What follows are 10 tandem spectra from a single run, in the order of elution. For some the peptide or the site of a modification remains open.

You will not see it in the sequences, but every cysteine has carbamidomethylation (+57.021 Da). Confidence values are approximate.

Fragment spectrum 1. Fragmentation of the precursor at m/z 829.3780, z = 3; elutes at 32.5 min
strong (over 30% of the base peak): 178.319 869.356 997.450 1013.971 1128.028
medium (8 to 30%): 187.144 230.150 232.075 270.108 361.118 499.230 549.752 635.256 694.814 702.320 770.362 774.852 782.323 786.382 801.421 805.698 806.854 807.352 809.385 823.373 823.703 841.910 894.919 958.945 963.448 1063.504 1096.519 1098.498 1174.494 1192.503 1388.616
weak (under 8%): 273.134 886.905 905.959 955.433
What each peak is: nothing assigned
Rank 1: not identified

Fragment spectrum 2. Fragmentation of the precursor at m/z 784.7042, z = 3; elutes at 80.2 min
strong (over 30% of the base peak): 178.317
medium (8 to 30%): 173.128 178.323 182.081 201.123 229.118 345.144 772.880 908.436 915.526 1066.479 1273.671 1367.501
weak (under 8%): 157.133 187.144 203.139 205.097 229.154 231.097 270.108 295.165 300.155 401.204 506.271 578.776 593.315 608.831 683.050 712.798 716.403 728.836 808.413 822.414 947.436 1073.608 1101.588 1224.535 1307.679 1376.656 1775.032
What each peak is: y2 +AL = 203.139, b2 +DL = 229.118, b3 +A = 300.155, b4 +T = 401.204, b12 = 1376.656, b14²⁺ +PA = 772.880, b15²⁺ +V = 822.414, b17²⁺ +GN[Deamidated] = 908.436, b20-H2O²⁺ = 1066.479, a2 = 201.123
Rank 1: DLATGTMKERSWPAVGN[Deamidated]CSSAL 0.90
Elemental formula: C98H158N28O35S2

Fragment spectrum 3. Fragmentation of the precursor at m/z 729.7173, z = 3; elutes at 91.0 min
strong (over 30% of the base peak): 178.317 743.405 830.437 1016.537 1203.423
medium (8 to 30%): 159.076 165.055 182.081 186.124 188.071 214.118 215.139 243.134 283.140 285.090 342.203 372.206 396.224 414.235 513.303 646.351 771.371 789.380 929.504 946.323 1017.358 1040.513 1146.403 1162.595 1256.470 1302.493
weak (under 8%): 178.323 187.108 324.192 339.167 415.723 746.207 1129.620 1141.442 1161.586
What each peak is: y6 = 646.351, y7 +P = 743.405, y7²⁺ = 372.206, y8 +S = 830.437, y8²⁺ = 415.723, y9 +V = 929.504, y10 +S = 1016.537, y11 +L = 1129.620, b2 +EI = 243.134, b3 +V = 342.203, b7 = 789.380, b3-H2O = 324.192, b7-H2O = 771.371, b10-H2O = 1040.513, a2 = 215.139, int(SV) = 187.108
Rank 1: EIVMTQSPATLSVSPGERATL 0.90
Elemental formula: C93H159N25O33S

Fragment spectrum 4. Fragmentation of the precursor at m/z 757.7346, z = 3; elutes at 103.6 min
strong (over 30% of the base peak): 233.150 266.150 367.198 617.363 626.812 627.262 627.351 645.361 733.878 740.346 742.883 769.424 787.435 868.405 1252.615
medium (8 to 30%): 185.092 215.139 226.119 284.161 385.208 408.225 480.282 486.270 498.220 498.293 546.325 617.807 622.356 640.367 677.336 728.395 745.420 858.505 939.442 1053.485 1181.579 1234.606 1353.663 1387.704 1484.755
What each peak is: y2 +TL = 233.150, y5 +NKA = 546.325, y6 +A = 617.363, y7 +Q = 745.420, y8 +L = 858.505, y13 = 1387.704, y14 +P = 1484.755, y14²⁺ = 742.883, b7 = 640.367, b8 +F = 787.435, y2-H2O = 215.139, y7-NH3 = 728.395, y14-H2O²⁺ = 733.878, b5-H2O = 408.225, b7-H2O = 622.356, b8-H2O = 769.424, int(PS) = 185.092, int(PSV-H2O) = 266.150, int(PSV) = 284.161, int(PSVT) = 385.208, int(PPSSE) = 498.220, int(PSVTL) = 498.293, int(PPSSEE) = 627.262, int(PSVTLF) = 645.361
Rank 1: AAPSVTLFPPSSEELQANKATL 0.90
Elemental formula: C101H163N25O34

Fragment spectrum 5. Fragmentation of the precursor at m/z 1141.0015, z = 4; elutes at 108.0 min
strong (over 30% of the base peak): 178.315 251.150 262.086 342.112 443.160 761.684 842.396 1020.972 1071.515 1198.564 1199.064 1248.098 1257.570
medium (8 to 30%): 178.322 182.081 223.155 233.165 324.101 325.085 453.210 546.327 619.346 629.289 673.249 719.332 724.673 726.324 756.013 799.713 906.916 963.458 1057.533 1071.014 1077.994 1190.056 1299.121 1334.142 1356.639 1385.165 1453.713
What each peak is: y1 +Y = 182.081, y2 +C = 342.112, y3 +T = 443.160, y5 +TE = 673.249, b2 +HL = 251.150, b4 +SD = 453.210, b6 +LC = 726.324, b10 = 1257.570, b10²⁺ = 629.289, b14²⁺ = 842.396, b15²⁺ +E = 906.916, b16²⁺ +L = 963.458, b17²⁺ +D = 1020.972, b18²⁺ +N = 1077.994, b19³⁺ +Q = 761.684, b20²⁺ +I = 1198.564, b21²⁺ +V = 1248.098, b23²⁺ +TA = 1334.142, y2-H2O = 324.101, b12-H2O²⁺ = 719.332, b20-NH3²⁺ = 1190.056, a2 = 223.155, int(TC) = 262.086, b20²⁺+i = 1199.064
Rank 1: HLSDLCKKCDPTEVELDNQIVTATQSNICDEDSATETCY picked at isotope +1 0.85
Elemental formula: C185H295N51O75S4

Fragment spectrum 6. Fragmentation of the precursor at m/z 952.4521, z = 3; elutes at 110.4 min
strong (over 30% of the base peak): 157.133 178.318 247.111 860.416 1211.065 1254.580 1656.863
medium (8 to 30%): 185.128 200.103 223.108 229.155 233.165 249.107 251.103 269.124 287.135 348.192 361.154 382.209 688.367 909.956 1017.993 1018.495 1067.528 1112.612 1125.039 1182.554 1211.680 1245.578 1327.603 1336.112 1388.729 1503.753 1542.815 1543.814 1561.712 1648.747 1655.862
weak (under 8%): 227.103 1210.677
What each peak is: y8 = 860.416, y12 = 1388.729, y13 +D = 1503.753, y16²⁺ +ISD = 909.956, y18²⁺ +TD = 1017.993, y19²⁺ +V = 1067.528, y20²⁺ +D = 1125.039, y21²⁺ +N[Deamidated] = 1182.554, y22²⁺ +G = 1211.065, y23²⁺ +S = 1254.580, y24²⁺ +Y = 1336.112, b2 +AL = 185.128, b3 +Y = 348.192, y23-H2O²⁺ = 1245.578, y24-NH3²⁺ = 1327.603, a2 = 157.133, int(YS-CO) = 223.108, int(PE) = 227.103, int(YS) = 251.103, y18²⁺+i = 1018.495
Rank 1: ALYSGN[Deamidated]DVTDISDDRFPKPPEIANGY 0.90
Elemental formula: C126H187N31O45

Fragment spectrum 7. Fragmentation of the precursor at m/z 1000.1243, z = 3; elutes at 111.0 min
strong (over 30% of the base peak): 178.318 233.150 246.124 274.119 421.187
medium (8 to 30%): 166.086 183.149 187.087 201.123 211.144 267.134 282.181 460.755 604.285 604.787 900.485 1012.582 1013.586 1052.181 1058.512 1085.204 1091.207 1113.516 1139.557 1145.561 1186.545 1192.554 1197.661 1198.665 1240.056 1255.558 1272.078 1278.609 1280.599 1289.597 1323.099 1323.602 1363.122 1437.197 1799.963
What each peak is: y1 +F = 166.086, y2 +T = 267.134, y10 = 1255.558, y21²⁺ = 1240.056, y22²⁺ +V = 1289.597, y23²⁺ +F = 1363.122, b2 +SW = 274.119, b3 +F = 421.187, b20²⁺ = 1192.554, b22²⁺ +FN = 1323.099, a2 = 246.124, b22²⁺+i = 1323.602
Rank 1: SWFVDDVEVHTAQTQPREEQ[Deamidated]FNSTF 0.65 / SWFVDDVEVHTAQTQPREEQFN[Deamidated]STF 0.15

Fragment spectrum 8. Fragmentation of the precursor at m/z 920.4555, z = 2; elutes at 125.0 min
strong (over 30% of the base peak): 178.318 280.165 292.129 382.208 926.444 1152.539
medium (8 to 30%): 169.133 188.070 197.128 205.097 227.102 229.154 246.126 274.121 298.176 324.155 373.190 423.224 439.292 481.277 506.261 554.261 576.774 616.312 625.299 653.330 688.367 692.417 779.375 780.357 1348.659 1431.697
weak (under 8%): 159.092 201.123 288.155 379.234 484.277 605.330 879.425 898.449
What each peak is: y1 +W = 205.097, y2 +S = 292.129, y6 = 688.367, b2 +CL = 274.121, b3 +V = 373.190, b5 +KD = 616.312, b6 +Y = 779.375, b7 +F = 926.444, b9 +PE = 1152.539, b9²⁺ = 576.774, b10²⁺ +P = 625.299, b11 +V = 1348.659, b12-H2O = 1431.697, a2 = 246.126, a7 = 898.449, int(PV-CO) = 169.133, int(PV) = 197.128, int(VT) = 201.123, int(PE) = 227.102, int(PVT-H2O) = 280.165, int(TVS) = 288.155, int(PVT) = 298.176, int(PEP) = 324.155, int(PEPV) = 423.224, int(PVTVS) = 484.277, int(VKDY) = 506.261, int(KDYF) = 554.261, imm W = 159.092
Rank 1: CLVKDYFPEPVTVSW 0.99
Elemental formula: C87H126N18O24S

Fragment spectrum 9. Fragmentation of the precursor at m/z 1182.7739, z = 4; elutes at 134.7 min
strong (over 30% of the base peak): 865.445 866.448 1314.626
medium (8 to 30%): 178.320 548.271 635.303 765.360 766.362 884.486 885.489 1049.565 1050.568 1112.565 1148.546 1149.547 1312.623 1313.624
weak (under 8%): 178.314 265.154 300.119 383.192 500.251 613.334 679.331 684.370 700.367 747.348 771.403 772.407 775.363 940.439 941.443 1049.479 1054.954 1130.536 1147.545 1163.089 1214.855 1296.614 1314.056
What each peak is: y2 +VF = 265.154, y8-H2O = 941.443
Rank 1: IIGKDTWVEHWPEEDECQDEENQKQCQDLGAFTESMVVF picked at isotope +1 0.60

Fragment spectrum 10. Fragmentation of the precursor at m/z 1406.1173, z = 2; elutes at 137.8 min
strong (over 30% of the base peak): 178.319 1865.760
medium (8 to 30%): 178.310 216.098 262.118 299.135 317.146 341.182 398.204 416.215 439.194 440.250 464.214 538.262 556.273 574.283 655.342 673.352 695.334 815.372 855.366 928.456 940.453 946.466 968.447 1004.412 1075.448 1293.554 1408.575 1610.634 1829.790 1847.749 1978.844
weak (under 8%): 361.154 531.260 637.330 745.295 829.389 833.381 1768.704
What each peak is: nothing assigned
Rank 1: unidentified

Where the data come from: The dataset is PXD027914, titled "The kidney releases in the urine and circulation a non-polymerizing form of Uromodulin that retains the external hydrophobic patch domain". The analysed material came from Homo sapiens. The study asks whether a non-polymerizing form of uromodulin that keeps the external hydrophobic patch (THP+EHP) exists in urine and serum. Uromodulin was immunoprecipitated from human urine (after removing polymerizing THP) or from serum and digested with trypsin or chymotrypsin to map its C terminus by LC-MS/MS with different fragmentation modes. Conditions of this sample: method: Orbitrap Fusion Lumos, chymotrypsin digest, EThcD. Cleavage enzyme: chymotrypsin. For these spectra the fragmentation method was HCD.